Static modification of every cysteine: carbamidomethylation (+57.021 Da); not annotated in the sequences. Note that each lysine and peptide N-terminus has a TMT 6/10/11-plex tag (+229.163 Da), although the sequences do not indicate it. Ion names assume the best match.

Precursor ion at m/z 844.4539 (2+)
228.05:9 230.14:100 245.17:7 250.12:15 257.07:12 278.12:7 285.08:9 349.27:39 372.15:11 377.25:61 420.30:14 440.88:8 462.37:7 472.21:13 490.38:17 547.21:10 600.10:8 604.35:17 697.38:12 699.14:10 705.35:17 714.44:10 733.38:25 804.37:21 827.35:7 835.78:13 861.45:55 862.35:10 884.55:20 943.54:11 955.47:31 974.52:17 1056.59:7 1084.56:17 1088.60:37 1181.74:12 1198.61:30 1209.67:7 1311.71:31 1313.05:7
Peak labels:
y2-NH3	257.07
a1	349.27
b1	377.25
y3-NH3	420.30
a2	462.37
b2-H2O	472.21
b2	490.38
b3	604.35
y5-NH3	697.38
a4	705.35
y5	714.44
b4	733.38
b5	804.37
y6	827.35
precursor-H2O++	835.78
b6	861.45
b6 13C	862.35
y7	884.55
y8	955.47
b7	974.52
y9	1084.56
b8	1088.60
y10	1198.61
y11	1311.71
Potential peptides:
1) FINEAGLNYYVR - 99%
Chemical formula: C76[13C]4H119N18[15N]O21
Calculated monoisotopic mass: 1686.8932 Da
Error: +0.0 ppm
Cleavages seen: 8 of 11
Species: Mus musculus
Measured neutral mass: 1686.893 Da
Residues whose order the peaks leave open: Y9-R12

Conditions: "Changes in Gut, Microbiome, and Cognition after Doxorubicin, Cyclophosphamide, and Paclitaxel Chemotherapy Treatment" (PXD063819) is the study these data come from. Biological source: Mus musculus. Digest: trypsin. Spectra from Orbitrap Eclipse. Fragment masses are of low resolution, good to about 0.5 m/z.